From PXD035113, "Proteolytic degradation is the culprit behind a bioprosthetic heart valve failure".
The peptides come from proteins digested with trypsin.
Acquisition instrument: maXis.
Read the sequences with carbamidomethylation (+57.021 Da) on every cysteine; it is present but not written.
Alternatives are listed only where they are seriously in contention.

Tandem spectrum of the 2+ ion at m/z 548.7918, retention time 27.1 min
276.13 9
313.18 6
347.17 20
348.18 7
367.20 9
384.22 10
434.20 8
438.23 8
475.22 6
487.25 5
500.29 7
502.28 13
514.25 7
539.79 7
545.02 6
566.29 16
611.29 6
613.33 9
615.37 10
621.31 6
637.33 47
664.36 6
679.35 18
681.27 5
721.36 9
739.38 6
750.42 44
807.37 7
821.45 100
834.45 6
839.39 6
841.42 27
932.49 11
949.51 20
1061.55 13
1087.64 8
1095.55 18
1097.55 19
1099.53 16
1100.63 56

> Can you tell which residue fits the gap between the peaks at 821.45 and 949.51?
The gap is 128.06, which matches glutamine (Q), residue mass 128.06.

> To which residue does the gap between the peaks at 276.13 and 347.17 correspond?
Difference 71.04, in line with alanine (A) (residue mass 71.04).

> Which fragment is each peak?
276.13 is b2; 347.17 is b3; 367.20 is y6-NH3++; 384.22 is int. QALA; 438.23 is y3; 539.79 is prec-H2O++; 566.29 is y4; 637.33 is y5; 750.42 is y6; 821.45 is y7; 932.49 is y8-NH3; 949.51 is y8

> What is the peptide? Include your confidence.
- FQALAQYQK	very high, 99%

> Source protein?
Complement C3 (C3, P01024), residues 1276 to 1284 (other genes whose proteins hold it: 1).

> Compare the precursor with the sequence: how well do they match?
Using the theoretical m/z of 548.7929, one obtains an error of -2.0 ppm.